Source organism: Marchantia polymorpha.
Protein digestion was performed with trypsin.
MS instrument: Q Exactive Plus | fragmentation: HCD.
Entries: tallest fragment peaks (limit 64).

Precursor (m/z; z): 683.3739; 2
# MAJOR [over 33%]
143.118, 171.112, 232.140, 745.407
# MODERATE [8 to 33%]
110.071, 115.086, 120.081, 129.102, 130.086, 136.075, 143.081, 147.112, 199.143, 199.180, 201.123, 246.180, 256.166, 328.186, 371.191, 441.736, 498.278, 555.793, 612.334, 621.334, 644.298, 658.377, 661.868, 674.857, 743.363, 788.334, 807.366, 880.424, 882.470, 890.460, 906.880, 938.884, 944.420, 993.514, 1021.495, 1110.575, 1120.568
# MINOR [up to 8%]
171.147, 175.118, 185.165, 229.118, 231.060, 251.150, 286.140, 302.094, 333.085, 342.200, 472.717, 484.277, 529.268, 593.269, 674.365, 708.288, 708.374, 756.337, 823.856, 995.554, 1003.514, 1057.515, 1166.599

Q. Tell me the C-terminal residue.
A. K, lysine.

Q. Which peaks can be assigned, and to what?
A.
mz,ion
110.07,imm H
115.09,a1
129.10,y1-H2O
130.09,y1-NH3
143.08,b1
147.11,y1
171.15,int. VV-CO
199.14,int. VV
201.12,int. ID-CO
229.12,int. ID
246.18,y2
251.15,int. LH
256.17,b2
328.19,int. EVV
342.20,int. IDL
371.19,b3
441.74,y8++
484.28,b4
498.28,y9++
555.79,y10++
612.33,y11++
621.33,b5
658.38,y6
674.37,parent-H2O++
674.86,parent-NH3++
708.37,b6
745.41,y7
882.47,y8
995.55,y9
1021.50,b9
1110.58,y10
1120.57,b10

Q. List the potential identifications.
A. (carb)-VIDLHSPSEVVK - 85%; or another sequence or form - 15%

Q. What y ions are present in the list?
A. y1, y2, y6, y7, y8, y9, y10 and y11.